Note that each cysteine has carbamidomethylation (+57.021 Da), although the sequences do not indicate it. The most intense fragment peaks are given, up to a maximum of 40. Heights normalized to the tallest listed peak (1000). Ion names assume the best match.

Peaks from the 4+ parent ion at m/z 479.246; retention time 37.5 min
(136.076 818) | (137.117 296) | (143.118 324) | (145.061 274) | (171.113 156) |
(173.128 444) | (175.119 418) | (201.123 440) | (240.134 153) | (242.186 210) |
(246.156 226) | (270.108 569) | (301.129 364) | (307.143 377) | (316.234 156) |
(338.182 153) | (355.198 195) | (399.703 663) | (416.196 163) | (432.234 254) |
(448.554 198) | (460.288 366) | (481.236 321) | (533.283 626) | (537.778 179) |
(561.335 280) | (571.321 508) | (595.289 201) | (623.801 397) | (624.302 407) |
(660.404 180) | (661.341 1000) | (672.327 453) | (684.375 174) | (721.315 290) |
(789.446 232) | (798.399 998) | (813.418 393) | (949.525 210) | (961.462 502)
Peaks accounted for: immonium Y at 136.076, b2 at 145.061, int. SL-CO at 173.128, y1 at 175.119, int. SL at 201.123, b3-H2O at 240.134, int. LK at 242.186, y2 at 246.156, int. PGD at 270.108, int. YH at 301.129, y6^2 at 399.703, int. QTW at 416.196, y3 at 432.234, y11^3 at 448.554, y7^2 at 481.236, y4 at 533.283, y8^2 at 537.778, b6 at 571.321, y9^2 at 595.289, y10^2 at 623.801, y10^2 M+1 at 624.302, y5 at 661.341, y11^2 at 672.327, y6 at 798.399, y7 at 961.462
Suggested sequence: GSLKGQPGDIYHQTWAR
Certainty: almost certain, 99%
Molecular formula: C85H128N26O25; Measured neutral mass: 1912.955 Da

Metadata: The biological material was derived from Homo sapiens. Recorded for this sample: strain: MDA-MB-231; material: conditioned medium (secretome); method: SILAC, Q Exactive. Protein cleavage by trypsin. Fragmentation = HCD.